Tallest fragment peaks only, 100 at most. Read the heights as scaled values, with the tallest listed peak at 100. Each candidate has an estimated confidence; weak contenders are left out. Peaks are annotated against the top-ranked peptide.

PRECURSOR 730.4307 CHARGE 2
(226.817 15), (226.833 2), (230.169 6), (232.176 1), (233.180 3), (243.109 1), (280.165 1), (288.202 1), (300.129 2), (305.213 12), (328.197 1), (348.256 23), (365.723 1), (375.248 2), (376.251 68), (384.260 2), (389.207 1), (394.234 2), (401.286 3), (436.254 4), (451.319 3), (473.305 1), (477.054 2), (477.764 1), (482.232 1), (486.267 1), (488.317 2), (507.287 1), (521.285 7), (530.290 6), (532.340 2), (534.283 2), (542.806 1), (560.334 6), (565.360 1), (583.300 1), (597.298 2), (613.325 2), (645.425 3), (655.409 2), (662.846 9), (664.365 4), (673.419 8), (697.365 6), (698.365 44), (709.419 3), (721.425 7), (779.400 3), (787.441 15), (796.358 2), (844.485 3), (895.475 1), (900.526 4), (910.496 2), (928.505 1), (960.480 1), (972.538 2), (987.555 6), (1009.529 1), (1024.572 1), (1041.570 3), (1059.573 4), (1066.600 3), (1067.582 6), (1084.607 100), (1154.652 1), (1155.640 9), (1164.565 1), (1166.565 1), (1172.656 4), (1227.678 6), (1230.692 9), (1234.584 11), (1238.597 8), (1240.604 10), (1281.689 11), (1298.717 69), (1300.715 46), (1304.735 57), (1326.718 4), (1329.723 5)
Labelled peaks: 288.20 (y2); 401.29 (y3); 488.32 (y4); 787.44 (y8); 900.53 (y9); 987.56 (y10); 1084.61 (y11); 542.81 (y11^2); 376.25 (b1); 473.31 (b2); 560.33 (b3); 673.42 (b4); 844.49 (b7); 972.54 (b8); 1059.57 (b9); 1172.66 (b10); 384.26 (y3-NH3); 328.20 (y6-H2O^2); 1066.60 (y11-H2O); 1067.58 (y11-NH3); 655.41 (b4-H2O); 1041.57 (b9-H2O); 1154.65 (b10-H2O); 1155.64 (b10-NH3); 348.26 (a1); 532.34 (a3); 645.43 (a4); 721.43 (precursor-H2O^2); 243.11 (internal GGQ); 300.13 (internal GGGQ); 305.21 (tag ion)
Candidates, best first:
1. [+304.2071]-APSIGGGQSLIR [99%]
PTMs: a TMTpro tag on the N-terminus
Chemical formula: C57[13C]7H111N17[15N]2O19
Calculated mass: 1458.8479 Da
Error: -0.7 ppm
Share of listed intensity explained: 44%
Bond coverage: 8 of 11
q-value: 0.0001
From protein: Prepilin-type N-terminal cleavage/methylation domain-containing protein (Bd2210, Q6ML13)
Order not shown by the fragments: I11-R12

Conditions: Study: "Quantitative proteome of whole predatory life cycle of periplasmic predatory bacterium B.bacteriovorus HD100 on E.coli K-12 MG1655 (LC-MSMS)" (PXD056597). Biological source: Bdellovibrio bacteriovorus HD100. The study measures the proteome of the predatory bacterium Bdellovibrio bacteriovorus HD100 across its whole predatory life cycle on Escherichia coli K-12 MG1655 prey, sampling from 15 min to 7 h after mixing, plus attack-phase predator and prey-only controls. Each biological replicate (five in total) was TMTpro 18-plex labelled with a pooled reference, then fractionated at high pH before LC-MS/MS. Protease for the digest: trypsin. Recorded on Orbitrap Fusion Lumos.